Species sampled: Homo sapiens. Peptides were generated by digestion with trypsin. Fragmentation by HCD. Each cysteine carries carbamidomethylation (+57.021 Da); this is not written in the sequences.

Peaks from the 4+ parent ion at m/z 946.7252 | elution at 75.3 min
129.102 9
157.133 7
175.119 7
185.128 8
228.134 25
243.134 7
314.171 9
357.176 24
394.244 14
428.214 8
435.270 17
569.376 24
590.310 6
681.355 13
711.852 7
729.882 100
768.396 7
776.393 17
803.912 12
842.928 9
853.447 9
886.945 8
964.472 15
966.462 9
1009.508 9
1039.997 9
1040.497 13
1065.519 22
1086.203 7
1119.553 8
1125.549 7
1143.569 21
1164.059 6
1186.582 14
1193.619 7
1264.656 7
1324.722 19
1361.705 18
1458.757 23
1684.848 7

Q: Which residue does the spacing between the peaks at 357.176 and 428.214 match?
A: The spacing comes out at 71.038. That corresponds to alanine (A), residue mass 71.037.

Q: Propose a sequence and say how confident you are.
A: [Carbamyl]-ALEATTEHIRQELAVFCSPEPPAKTSTPEDFIR - 99%

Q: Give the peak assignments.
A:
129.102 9 ?
157.133 7 internal LA-CO
175.119 7 y1+
185.128 8 internal LA
228.134 25 b2+
243.134 7 internal LE
314.171 9 internal LEA
357.176 24 b3+
394.244 14 internal PPAK
428.214 8 b4+
435.270 17 y3+
569.376 24 ?
590.310 6 ?
681.355 13 y12++
711.852 7 b12++
729.882 100 y13++
768.396 7 b13++
776.393 17 y6+
803.912 12 b14++
842.928 9 y15++
853.447 9 b15++
886.945 8 ?
964.472 15 y8+
966.462 9 y17++
1009.508 9 ?
1039.997 9 y18++
1040.497 13 y18++ isotope
1065.519 22 y9+
1086.203 7 ?
1119.553 8 y29+++
1125.549 7 ?
1143.569 21 ?
1164.059 6 ?
1186.582 14 ?
1193.619 7 y10+
1264.656 7 y11+
1324.722 19 ?
1361.705 18 y12+
1458.757 23 y13+
1684.848 7 y15+

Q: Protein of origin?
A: Talin-1 (TLN1, Q9Y490), residues 2145 to 2177.

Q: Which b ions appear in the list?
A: b2, b3, b4, b12, b13, b14 and b15.

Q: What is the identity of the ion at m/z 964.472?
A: The peak at m/z 964.472 is assigned to y8+, which represents the last 8 residues (STPEDFIR), charge 1+.

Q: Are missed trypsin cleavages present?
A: n = 2; after R10 and K24.